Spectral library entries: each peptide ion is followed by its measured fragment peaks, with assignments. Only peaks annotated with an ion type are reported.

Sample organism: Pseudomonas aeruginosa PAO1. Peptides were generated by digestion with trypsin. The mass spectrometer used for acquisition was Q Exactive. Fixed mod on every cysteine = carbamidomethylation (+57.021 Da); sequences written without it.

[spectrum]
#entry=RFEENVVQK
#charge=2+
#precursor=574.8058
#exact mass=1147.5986
# m/z (Th), Height, assignment
228.1341, 80, internal-VQ
257.1603, 364, y2-H2O+
258.1439, 586, y2-NH3+
275.1709, 217, y2+
338.6561, 64, b5++
374.2388, 86, y3+
388.1914, 66, b6++
433.2189, 68, b3+
562.2625, 152, b4+
566.2964, 126, precursor-NH3++
648.3054, 61, a5+
659.2743, 100, b5-NH3+
676.3029, 831, b5+
747.3753, 564, a6+
758.3477, 80, b6-NH3+
775.3713, 1000, b6+
846.4445, 571, a7+
857.4187, 63, b7-NH3+
874.4400, 820, b7+
974.5048, 151, a8+
1002.4993, 308, b8+
Confidence: 99%

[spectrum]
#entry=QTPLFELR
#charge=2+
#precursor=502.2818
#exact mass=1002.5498
# m/z (Th), Height, assignment
158.0922, 68, y1-NH3+
175.1186, 356, y1+
183.1485, 330, internal-PL-CO
202.1182, 163, a2+
211.1436, 122, internal-PL
212.1027, 213, b2-H2O+
213.0865, 198, b2-NH3+
230.1139, 56, b2+
288.2019, 340, y2+
310.1393, 43, b3-NH3+
387.7270, 68, y6++
417.2471, 118, y3+
564.3125, 552, y4+
677.3993, 294, y5+
774.4478, 1000, y6+
Confidence: 99%

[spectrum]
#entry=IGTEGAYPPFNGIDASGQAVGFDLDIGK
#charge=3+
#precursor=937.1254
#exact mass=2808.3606
# m/z (Th), Height, assignment
171.1131, 84, b2+
186.0875, 130, internal-GQ
204.1342, 596, y2+
245.1289, 73, internal-PF
257.1232, 148, internal-GQA
317.2189, 442, y3+
320.1252, 112, internal-GFD
344.1479, 121, internal-DLD
432.2458, 384, y4+
456.2223, 121, internal-PPFN
511.2531, 95, b6-H2O+
513.2443, 91, internal-PPFNG
545.3345, 145, y5+
626.3287, 112, internal-PPFNGI
660.3538, 326, y6+
674.3113, 564, b7-H2O+
692.3292, 299, b7+
807.4238, 277, y7+
864.4418, 1000, y8+
963.5170, 471, y9+
1034.5396, 387, y10+
1204.5659, 111, b12+
1219.6403, 130, y12+
1306.6643, 115, y13+
Confidence: 99%

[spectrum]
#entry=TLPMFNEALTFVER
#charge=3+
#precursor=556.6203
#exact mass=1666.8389
# m/z (Th), Height, assignment
157.1330, 89, internal-AL-CO
158.0926, 35, y1-NH3+
175.1181, 356, y1+
185.1278, 83, internal-AL
187.1432, 1000, a2+
201.1048, 306, internal-PM-CO
215.1378, 298, b2+
221.1275, 104, internal-TF-CO
229.0993, 327, internal-PM
229.1186, 49, internal-VE
249.1217, 46, internal-TF
262.1165, 55, internal-FN
287.1335, 46, y2-NH3+
304.1602, 44, y2+
315.1294, 48, internal-NEA
376.1678, 78, internal-PMF
403.2281, 382, y3+
490.2121, 93, internal-PMFN
550.2954, 421, y4+
619.2483, 312, internal-PMFNE
651.3423, 676, y5+
764.4235, 324, y6+
835.4585, 87, y7+
1356.6553, 71, y11+
Confidence: 99%

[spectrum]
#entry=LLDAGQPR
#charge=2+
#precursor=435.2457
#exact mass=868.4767
# m/z (Th), Height, assignment
158.0920, 86, y1-NH3+
159.0757, 18, internal-DA-CO
175.1187, 343, y1+
187.0707, 28, internal-DA
199.1803, 620, a2+
201.1231, 40, internal-LD-CO
227.1755, 172, b2+
229.1183, 27, internal-LD
255.1447, 268, y2-NH3+
272.1714, 96, y2+
342.2015, 36, b3+
457.2512, 150, y4+
528.2891, 456, y5+
626.2849, 26, y6-NH3+
643.3146, 1000, y6+
756.3945, 177, y7+
Confidence: 99%